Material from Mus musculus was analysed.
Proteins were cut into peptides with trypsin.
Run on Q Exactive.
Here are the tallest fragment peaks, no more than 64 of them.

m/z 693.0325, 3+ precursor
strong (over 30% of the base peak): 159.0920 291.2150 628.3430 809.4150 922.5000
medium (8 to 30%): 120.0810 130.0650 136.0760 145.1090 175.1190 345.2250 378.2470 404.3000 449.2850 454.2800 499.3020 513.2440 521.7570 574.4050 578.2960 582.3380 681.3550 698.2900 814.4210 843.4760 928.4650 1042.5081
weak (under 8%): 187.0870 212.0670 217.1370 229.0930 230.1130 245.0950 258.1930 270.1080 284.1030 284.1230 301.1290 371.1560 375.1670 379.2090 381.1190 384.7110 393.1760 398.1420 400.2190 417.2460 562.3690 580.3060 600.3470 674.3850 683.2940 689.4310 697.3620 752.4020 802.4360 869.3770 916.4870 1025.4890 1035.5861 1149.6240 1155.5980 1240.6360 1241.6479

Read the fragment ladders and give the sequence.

Since the precursor at m/z 693.0325 has charge 3+, its neutral mass is 2076.076 Da.

The y-ion series, read from the C-terminus, with a start of 19.018 (water plus a proton):
y1 175.1190: +156.1012 = R
y3 417.2460: +242.1270 = a gap that fits E + L/I (order open)
y4 580.3060: +163.0600 = Y
y5 681.3550: +101.0490 = T
y6 752.4020: +71.0470 = A
y7 809.4150: +57.0130 = G
y8 922.5000: +113.0850 = L/I
y9 1035.5861: +113.0861 = L/I
y10 1149.6240: +114.0379 = N
The whole peptide (MH+) lies 927.46 above the last y ion, matching an unread stretch

b series, read from the N-terminus, starting from a proton (1.007):
b1 258.1930: +257.1857 = L/I with the terminal +144.10
b2 345.2250: +87.0320 = S
b4 499.3020: +154.0770 = a gap that fits G + P (order open)
b5 628.3430: +129.0410 = E
b6 814.4210: +186.0780 = W
b7 928.4650: +114.0440 = N
b8 1042.5081: +114.0431 = N
b9 1155.5980: +113.0899 = L/I

From these steps alone: (+144.10)-LS(154.0770 Da)EWNNLLGATY(242.1270 Da)R. I and L are not distinguished.

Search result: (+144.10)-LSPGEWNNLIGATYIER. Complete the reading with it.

The gap of 154.0770 is PG, calculated 154.074.
The gap of 242.1270 is IE, calculated 242.127.
Calculated mass 2076.076 Da; observed 2076.076 Da.

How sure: secure
Ions assigned: 175.1190 = y1, 417.2460 = y3, 580.3060 = y4, 681.3550 = y5, 752.4020 = y6, 809.4150 = y7, 922.5000 = y8, 1035.5861 = y9, 1149.6240 = y10, 578.2960 = y15+++, 258.1930 = b1, 345.2250 = b2, 499.3020 = b4, 628.3430 = b5, 814.4210 = b6, 928.4650 = b7, 1042.5081 = b8, 1155.5980 = b9, 400.2190 = y3-NH3, 1025.4890 = b8-NH3, 600.3470 = a5, 229.0930 = NN internal, 230.1130 = GAT internal, 284.1230 = PGE internal, 301.1290 = WN internal, 371.1560 = SPGE internal, 393.1760 = GATY internal, 698.2900 = PGEWNN internal, 136.0760 = immonium Y, 159.0920 = immonium W, 145.1090 = intact tag